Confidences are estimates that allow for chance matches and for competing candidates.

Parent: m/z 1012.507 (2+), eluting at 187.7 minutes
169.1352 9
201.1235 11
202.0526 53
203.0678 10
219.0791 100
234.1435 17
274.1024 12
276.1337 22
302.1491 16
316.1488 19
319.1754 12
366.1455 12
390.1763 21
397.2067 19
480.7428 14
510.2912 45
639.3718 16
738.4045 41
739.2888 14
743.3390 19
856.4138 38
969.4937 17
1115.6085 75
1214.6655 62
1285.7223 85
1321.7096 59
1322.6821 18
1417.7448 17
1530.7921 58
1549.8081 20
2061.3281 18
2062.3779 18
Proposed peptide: AM(ox)FQNMAVSLFEHELIK
Estimated confidence: good, 90%
Also possible: none
PTMs: oxidation on M2
Chemical formula: C91H142N22O26S2
Intensity explained: 51%
Bond coverage: 7 of 16
Protein: Large ribosomal subunit protein bL17 (rplQ, O52761)
Location: 19-35
Taxon: Pseudomonas aeruginosa
Precursor neutral mass: 2022.999 Da
Peaks accounted for:
219.0791 → b2
1285.7223 → y11
1115.6085 → y9
1214.6655 → y10
1530.7921 → y13
276.1337 → int. FQ
390.1763 → int. FQN
302.1491 → b3-CH4SO
639.3718 → y5
739.2888 → b6
366.1455 → b3
201.1235 → int. SL
Probable second peptide in the scan: SDLSADINENLIVELYSK, 2+, precursor 1012.02. Ions: y2 234.1435, b3 316.1488, y3 397.2067, y4 510.2912, y6 738.4045, y13 1549.8081

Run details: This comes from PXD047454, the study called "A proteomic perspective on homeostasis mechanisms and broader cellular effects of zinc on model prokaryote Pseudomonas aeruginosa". Species of origin: Pseudomonas aeruginosa PAO1. Experimental condition: material: cells; medium: M9 minimal medium; time: 16 h (mid-log phase). The proteins had been digested by trypsin. Acquisition instrument: Q Exactive.